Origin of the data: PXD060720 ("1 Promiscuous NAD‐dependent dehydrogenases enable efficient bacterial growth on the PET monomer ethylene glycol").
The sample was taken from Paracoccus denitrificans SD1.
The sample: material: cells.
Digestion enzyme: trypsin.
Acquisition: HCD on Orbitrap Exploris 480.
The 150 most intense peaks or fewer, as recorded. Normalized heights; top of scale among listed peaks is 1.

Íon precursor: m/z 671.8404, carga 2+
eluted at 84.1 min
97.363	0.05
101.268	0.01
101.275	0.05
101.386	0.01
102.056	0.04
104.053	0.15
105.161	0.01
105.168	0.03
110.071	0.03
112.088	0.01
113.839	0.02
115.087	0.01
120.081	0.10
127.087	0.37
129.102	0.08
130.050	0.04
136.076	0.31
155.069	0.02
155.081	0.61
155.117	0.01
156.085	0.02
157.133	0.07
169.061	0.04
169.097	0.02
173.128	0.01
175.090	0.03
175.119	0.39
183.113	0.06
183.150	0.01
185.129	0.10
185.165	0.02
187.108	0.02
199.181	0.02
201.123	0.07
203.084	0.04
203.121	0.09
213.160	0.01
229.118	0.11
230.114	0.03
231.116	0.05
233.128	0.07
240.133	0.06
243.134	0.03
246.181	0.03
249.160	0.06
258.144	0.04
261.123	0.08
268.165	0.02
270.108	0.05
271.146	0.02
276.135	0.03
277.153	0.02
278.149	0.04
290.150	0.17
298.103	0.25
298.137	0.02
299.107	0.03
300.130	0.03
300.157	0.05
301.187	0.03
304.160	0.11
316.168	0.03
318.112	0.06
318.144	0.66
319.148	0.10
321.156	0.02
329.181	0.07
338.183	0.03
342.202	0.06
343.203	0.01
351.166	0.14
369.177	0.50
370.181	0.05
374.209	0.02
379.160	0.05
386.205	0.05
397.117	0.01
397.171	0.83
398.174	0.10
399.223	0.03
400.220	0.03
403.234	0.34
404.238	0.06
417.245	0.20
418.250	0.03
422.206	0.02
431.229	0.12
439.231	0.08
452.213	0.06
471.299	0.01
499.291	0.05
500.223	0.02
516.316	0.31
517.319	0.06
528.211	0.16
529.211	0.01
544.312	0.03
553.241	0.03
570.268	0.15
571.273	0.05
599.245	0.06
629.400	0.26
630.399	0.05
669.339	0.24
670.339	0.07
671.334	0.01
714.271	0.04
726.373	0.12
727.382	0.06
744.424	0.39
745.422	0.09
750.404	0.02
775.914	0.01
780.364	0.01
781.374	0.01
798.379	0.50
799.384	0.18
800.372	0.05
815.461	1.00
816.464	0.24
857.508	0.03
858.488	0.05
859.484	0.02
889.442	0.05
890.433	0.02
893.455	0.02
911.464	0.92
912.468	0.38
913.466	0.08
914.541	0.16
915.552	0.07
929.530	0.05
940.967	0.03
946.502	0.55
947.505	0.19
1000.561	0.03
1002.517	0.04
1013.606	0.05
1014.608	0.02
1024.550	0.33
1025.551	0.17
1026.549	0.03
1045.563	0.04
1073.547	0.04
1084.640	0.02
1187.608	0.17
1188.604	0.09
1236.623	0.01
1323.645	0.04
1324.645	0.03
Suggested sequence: [Gln->pyro-Glu]-QGEVMADIVLER
Match confidence: 90%
Intensity explained: 41% | Protein match: Amino acid/amide ABC transporter substrate-binding protein, HAAT family (Pden_3932, A1B904) | Species: Paracoccus denitrificans | Order not fixed by the main ion series: Q1-G2
Identified fragments: 102.056 -> imm E, 104.053 -> imm M, 112.088 -> imm R-NH3, 169.061 -> b2+, 175.119 -> y1+, 270.108 -> a3+, 298.103 -> b3+, 299.107 -> b3+ M+1, 300.157 -> int ADI, 304.160 -> y2+, 318.112 -> int MAD, 342.202 -> int VLE, 343.203 -> int VLE M+1, 369.177 -> a4+, 370.181 -> a4+ M+1, 379.160 -> b4-H2O+, 397.171 -> b4+, 398.174 -> b4+ M+1, 399.223 -> int ADIV, 400.220 -> y3-NH3+, 417.245 -> y3+, 418.250 -> y3+ M+1, 499.291 -> y4-NH3+, 516.316 -> y4+, 517.319 -> y4+ M+1, 528.211 -> b5+, 529.211 -> b5+ M+1, 599.245 -> b6+, 629.400 -> y5+, 630.399 -> y5+ M+1, 714.271 -> b7+, 744.424 -> y6+, 745.422 -> y6+ M+1, 815.461 -> y7+, 816.464 -> y7+ M+1, 946.502 -> y8+, 947.505 -> y8+ M+1, 1045.563 -> y9+
Probably mixed in: GPYILEVMTYR/2 at m/z 671.34, with 155.081 -> b2+, 318.144 -> b3+, 338.183 -> y2+, 431.229 -> b4+, 439.231 -> y3+, 544.312 -> b5+, 570.268 -> y4+, 669.339 -> y5+, 798.379 -> y6+, 911.464 -> y7+, 1024.550 -> y8+, 1187.608 -> y9+